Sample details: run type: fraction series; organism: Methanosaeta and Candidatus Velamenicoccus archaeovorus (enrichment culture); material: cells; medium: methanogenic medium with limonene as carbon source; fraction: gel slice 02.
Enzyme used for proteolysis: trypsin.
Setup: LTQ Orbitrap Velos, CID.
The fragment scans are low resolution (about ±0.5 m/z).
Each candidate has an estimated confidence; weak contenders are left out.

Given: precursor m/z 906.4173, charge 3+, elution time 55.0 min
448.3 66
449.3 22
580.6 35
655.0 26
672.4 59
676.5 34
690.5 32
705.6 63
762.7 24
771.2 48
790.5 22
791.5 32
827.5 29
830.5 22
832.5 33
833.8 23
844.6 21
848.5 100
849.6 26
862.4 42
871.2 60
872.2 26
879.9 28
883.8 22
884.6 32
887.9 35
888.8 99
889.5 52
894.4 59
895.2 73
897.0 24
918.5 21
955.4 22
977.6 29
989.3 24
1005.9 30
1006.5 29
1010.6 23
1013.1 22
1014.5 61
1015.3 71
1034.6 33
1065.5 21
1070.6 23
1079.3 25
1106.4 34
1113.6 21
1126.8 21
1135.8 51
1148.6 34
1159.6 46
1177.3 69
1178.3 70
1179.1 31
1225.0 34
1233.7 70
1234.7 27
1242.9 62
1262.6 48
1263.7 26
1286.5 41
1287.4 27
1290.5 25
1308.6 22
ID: M(ox)TIQTVTADSIMM(ox)NNEDNDITLSK
Estimated probability: 0.95
Molecular formula: C109H185N29O45S3; Calculated monoisotopic mass: 2716.2241 Da; Intensity explained: 40%; Measured neutral mass: 2716.230 Da
Identified fragments: 448.3 y4 | 449.3 y4 13C | 655.0 b12 2+ | 676.5 y6 | 690.5 b6 | 705.6 y12 2+ | 771.2 y13 2+ | 790.5 y7 | 791.5 b7 | 827.5 y14 2+ | 862.4 b8 | 871.2 y15 2+ | 977.6 b9 | 1014.5 y18 2+ | 1034.6 y9 | 1079.3 b19 2+ | 1135.8 b20 2+ | 1148.6 y10 | 1233.7 b22-H2O 2+ | 1242.9 b22 2+ | 1262.6 y11 | 1263.7 y11 13C | 1286.5 b23 2+ | 1308.6 b12